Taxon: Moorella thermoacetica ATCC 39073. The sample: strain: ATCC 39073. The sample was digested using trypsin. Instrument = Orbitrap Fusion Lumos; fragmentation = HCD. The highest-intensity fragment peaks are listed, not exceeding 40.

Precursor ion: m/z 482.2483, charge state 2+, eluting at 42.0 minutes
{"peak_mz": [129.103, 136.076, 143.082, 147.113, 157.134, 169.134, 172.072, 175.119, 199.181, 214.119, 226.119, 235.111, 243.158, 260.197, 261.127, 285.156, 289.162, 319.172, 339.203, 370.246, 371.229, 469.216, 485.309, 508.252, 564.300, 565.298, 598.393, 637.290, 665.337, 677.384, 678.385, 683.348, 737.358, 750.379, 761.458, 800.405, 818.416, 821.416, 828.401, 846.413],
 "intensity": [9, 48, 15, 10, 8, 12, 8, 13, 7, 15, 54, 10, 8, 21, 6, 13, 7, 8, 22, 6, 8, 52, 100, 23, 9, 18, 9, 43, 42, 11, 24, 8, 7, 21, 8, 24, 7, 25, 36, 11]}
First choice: AAALEAFDR
Assignment confidence: 99%
Mods: none; Monoisotopic mass: 962.4821 Da; Precursor mass error: -0.1 ppm; Share of listed intensity explained: 20%; Bonds covered: 5 of 8; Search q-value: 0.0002; Neutral mass: 962.482 Da; Termini: one end was not made by the enzyme; Residues whose order the peaks leave open: A6-D8
Explained peaks:
- 143.082: b2
- 175.119: y1
- 214.119: b3
- 508.252: y4
- 637.290: y5
- 750.379: y6
- 821.416: y7